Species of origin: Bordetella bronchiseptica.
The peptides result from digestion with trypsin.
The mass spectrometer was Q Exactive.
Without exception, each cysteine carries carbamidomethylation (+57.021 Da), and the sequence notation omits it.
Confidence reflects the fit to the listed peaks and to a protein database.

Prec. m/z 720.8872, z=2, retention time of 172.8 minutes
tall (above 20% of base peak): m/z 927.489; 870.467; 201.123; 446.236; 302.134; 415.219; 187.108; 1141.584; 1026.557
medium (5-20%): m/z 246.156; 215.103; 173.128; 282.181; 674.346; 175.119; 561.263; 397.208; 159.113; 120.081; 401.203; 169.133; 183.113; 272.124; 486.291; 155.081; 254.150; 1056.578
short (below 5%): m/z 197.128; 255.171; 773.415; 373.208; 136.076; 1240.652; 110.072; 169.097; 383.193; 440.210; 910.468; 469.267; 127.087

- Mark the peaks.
  - internal GP-CO, 127.09
- internal GP, 155.08
- internal SV-CO, 159.11
- internal SV-H2O, 169.10
- internal PV-CO, 169.13
- a2, 173.13
- y1, 175.12
- b2-H2O, 183.11
- internal SV, 187.11
- internal PV, 197.13
- b2, 201.12
- internal VD, 215.10
- y2, 246.16
- internal VGP, 254.15
- internal DVG, 272.12
- b3-H2O, 282.18
- internal SVD, 302.13
- b4-H2O, 397.21
- internal SVDV, 401.20
- b4, 415.22
- y4, 446.24
- y5, 561.26
- y6, 674.35
- y7, 773.42
- y8, 870.47
- y9-NH3, 910.47
- y9, 927.49
- y10, 1026.56
- y11, 1141.58
- y12, 1240.65

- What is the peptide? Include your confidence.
  1. LSVDVGPVIDAEAR, probability 0.99

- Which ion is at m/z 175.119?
  The signal at m/z 175.119 corresponds to y1, namely the last residue (R), charge 1+.

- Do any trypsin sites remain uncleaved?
  No, none.